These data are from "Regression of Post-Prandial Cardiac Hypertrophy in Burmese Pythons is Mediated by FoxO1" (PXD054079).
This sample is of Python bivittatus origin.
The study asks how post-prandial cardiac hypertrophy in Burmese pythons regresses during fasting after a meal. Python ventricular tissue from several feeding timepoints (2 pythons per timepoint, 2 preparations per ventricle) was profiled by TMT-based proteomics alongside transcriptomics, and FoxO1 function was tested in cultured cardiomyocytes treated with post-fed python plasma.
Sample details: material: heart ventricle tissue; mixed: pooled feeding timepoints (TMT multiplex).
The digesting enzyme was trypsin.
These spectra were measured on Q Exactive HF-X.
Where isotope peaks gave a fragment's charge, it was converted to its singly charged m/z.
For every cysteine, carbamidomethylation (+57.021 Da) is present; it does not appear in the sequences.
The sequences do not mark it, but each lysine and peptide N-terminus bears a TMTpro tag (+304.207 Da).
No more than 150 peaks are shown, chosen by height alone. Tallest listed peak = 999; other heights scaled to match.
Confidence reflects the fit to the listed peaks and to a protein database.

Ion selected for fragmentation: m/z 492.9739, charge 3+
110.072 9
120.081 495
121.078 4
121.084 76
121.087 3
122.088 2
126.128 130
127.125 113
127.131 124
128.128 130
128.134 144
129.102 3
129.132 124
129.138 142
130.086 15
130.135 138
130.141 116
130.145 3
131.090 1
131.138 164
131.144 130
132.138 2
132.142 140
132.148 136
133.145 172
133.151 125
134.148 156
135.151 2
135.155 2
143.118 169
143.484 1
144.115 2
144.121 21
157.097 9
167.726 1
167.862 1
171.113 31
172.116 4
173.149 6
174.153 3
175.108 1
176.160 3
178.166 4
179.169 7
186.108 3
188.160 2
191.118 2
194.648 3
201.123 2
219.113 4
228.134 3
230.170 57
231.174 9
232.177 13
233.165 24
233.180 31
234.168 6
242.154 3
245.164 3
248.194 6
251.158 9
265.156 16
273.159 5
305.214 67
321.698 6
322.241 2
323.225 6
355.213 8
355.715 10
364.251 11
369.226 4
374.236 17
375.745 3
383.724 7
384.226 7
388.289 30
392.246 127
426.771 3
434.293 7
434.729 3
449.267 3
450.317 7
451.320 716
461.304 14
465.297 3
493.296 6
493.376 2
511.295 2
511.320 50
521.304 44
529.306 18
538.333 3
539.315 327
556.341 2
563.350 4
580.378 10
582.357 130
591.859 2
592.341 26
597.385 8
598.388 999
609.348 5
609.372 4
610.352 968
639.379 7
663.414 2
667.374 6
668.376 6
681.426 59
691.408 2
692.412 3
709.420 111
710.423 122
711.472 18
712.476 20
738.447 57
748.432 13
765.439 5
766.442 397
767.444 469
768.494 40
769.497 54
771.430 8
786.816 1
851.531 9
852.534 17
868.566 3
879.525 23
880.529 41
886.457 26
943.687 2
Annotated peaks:
- 451.320: y1
- 598.388: y2
- 711.472: y3
- 768.494: y4
- 392.246: b1
- 539.315: b2
- 610.352: b3
- 709.420: b4
- 766.442: b5
- 879.525: b6
- 580.378: y2-H2O
- 521.304: b2-H2O
- 592.341: b3-H2O
- 691.408: b4-H2O
- 748.432: b5-H2O
- 364.251: a1
- 511.320: a2
- 582.357: a3
- 681.426: a4
- 738.447: a5
- 851.531: a6
- 129.102: internal VG-CO
- 143.118: internal AV-CO
- 157.097: internal VG
- 171.113: internal AV
- 191.118: internal FA-CO
- 219.113: internal FA
- 228.134: internal AVG
- 120.081: imm F
- 305.214: cleaved tag
- 126.128: tag reporter
- 127.125: tag reporter
- 127.131: tag reporter
- 128.128: tag reporter
- 128.134: tag reporter
- 129.132: tag reporter
- 129.138: tag reporter
- 130.135: tag reporter
- 130.141: tag reporter
- 130.145: tag reporter
- 131.138: tag reporter
- 131.144: tag reporter
- 132.138: tag reporter
- 132.142: tag reporter
- 132.148: tag reporter
- 133.145: tag reporter
- 133.151: tag reporter
- 134.148: tag reporter
- 135.151: tag reporter
- 135.155: tag reporter
- 121.084: imm F 13C
- 121.087: imm F 13C
- 122.088: imm F 13C2
- 144.121: internal AV-CO 13C
- 172.116: internal AV 13C
Best hit: SFAVGIFK (99%)
PTMs: only the fixed ones | Monoisotopic mass: 1475.8997 Da | Precursor error: +0.1 ppm | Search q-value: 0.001 | Observed mass: 1475.900 Da | Residues whose order the peaks leave open: none